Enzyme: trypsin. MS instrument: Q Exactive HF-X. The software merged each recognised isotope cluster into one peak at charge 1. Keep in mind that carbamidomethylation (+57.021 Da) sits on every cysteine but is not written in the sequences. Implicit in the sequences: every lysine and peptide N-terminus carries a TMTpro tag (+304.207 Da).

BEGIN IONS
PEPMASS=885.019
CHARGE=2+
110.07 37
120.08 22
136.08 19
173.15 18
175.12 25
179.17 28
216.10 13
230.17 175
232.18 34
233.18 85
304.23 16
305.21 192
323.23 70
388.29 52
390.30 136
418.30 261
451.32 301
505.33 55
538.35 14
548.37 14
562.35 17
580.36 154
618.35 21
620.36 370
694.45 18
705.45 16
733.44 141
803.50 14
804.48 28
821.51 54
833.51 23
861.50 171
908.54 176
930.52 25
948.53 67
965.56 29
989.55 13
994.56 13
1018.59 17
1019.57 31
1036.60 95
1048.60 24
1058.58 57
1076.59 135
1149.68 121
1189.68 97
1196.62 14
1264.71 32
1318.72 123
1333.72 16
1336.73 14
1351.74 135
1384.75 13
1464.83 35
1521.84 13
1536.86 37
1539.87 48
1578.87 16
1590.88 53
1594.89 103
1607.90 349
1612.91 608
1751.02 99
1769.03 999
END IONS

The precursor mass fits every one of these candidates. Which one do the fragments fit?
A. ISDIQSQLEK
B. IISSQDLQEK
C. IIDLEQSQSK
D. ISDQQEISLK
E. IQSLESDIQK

Option A: ISDIQSQLEK. Number of matched b and y ions: 17 for A, 10 for B, 5 for C, 8 for D and 4 for E.

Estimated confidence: 99%
Marked peaks:
216.10 → int QS
305.21 → cleaved tag
390.30 → a1
418.30 → b1
451.32 → y1
505.33 → b2
562.35 → y2-H2O
580.36 → y2
620.36 → b3
705.45 → a4
733.44 → b4
803.50 → y4-H2O
804.48 → y4-NH3
821.51 → y4
833.51 → a5
861.50 → b5
908.54 → y5
930.52 → b6-H2O
948.53 → b6
1018.59 → y6-H2O
1019.57 → y6-NH3
1036.60 → y6
1048.60 → a7
1058.58 → b7-H2O
1076.59 → b7
1149.68 → y7
1189.68 → b8
1264.71 → y8
1318.72 → b9
1333.72 → y9-H2O
1351.74 → y9
1769.03 → p